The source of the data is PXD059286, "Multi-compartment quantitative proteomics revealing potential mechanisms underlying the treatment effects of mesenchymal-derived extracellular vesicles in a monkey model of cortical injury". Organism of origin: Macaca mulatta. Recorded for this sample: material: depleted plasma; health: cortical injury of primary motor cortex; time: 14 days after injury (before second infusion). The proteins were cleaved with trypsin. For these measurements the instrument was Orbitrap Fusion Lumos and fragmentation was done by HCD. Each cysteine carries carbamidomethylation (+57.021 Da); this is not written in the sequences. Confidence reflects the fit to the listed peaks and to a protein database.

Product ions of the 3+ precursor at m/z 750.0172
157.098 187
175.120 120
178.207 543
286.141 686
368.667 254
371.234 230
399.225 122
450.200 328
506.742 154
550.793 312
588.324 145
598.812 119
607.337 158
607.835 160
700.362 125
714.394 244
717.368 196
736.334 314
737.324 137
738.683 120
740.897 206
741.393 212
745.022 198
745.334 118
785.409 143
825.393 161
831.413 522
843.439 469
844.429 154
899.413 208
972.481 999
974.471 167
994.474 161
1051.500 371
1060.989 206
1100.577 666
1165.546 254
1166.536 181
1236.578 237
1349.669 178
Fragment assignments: 588.324 is y5, 717.368 is y6 +E, 831.413 is y7 +N, 994.474 is y8 +Y, 1051.500 is y9 +G, 1165.546 is y10 +N, 1236.578 is y11 +A, 1349.669 is y12 +L, 825.393 is y14^2+ +HY, 736.334 is b5, 368.667 is b5^2+, 450.200 is b6^2+ +Y, 506.742 is b7^2+ +L
Ranking:
- KCYFHYLANGYNENNGRK: very strong, 99%
Modified residues: only the fixed ones
Calculated monoisotopic mass: 2247.0280 Da
Precursor mass error: +0.8 ppm
Share of listed intensity explained: 31%
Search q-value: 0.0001
Measured neutral mass: 2247.030 Da